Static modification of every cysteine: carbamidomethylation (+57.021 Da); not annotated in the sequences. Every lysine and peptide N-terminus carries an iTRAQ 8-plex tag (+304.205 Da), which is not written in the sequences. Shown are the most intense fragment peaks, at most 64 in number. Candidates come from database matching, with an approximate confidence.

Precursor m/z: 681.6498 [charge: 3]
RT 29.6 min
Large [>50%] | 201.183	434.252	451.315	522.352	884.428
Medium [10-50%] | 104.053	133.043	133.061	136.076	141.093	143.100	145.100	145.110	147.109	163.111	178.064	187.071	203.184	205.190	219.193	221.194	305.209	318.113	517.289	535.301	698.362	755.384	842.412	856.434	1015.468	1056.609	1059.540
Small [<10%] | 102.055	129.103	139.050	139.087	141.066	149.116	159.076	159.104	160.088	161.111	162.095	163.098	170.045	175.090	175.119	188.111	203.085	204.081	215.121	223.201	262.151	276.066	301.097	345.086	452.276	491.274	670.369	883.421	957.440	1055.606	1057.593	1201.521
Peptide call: ETYGEMADCCAK (confident)
Modifications: only the fixed ones | Calculated monoisotopic mass: 2041.9369 Da | Backbone bonds with an ion: 10 of 11 | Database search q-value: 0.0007 | Protein: Albumin (ALB, P02768) | Taxon: Homo sapiens | Precursor neutral mass: 2041.928 Da
Assigned peaks: 451.315 -> y1; 522.352 -> y2; 842.412 -> y4; 957.440 -> y5; 434.252 -> b1; 535.301 -> b2; 698.362 -> b3; 755.384 -> b4; 884.428 -> b5; 1015.468 -> b6; 1201.521 -> b8; 517.289 -> b2-H2O; 670.369 -> a3; 856.434 -> a5; 159.076 -> int(GE-CO); 175.090 -> int(MA-CO); 187.071 -> int(GE); 203.085 -> int(MA); 276.066 -> int(DC); 102.055 -> imm(E); 104.053 -> imm(M); 133.043 -> imm(C(cam)); 136.076 -> imm(Y); 305.209 -> tag ion

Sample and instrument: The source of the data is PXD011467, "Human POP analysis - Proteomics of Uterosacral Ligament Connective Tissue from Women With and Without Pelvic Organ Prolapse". Species: Homo sapiens. Sample details: material: uterosacral ligament connective tissue. Digestion: trypsin. Spectra from Q Exactive.